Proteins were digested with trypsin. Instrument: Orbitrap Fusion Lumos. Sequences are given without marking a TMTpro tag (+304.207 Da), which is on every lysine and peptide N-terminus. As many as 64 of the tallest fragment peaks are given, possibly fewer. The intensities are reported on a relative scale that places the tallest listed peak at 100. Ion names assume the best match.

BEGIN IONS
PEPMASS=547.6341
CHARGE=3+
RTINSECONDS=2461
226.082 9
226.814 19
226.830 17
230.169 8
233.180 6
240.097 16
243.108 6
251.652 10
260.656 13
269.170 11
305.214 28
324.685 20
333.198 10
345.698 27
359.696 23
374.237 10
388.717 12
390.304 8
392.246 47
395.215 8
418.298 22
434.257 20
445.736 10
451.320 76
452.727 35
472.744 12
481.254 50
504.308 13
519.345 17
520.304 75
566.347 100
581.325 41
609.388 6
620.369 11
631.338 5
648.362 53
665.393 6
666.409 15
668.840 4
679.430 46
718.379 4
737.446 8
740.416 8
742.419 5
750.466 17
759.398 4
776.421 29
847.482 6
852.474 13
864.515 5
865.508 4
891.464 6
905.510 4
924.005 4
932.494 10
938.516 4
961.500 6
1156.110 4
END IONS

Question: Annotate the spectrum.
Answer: 305.214: cleaved tag; 359.696: b3 2+; 395.215: b4 2+; 434.257: b1; 451.320: y1; 452.727: b5 2+; 581.325: b2; 609.388: y3; 666.409: y4; 718.379: b3; 737.446: y5; 852.474: y6

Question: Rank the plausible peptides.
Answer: EFHADAGSAK, probability 0.99
Likely co-fragmented peptide: SQQQNALDK, 3+, precursor 547.31. Ions: 520.304: b2; 566.347: y2; 648.362: b3; 679.430: y3; 750.466: y4; 776.421: b4; 864.515: y5; 961.500: b6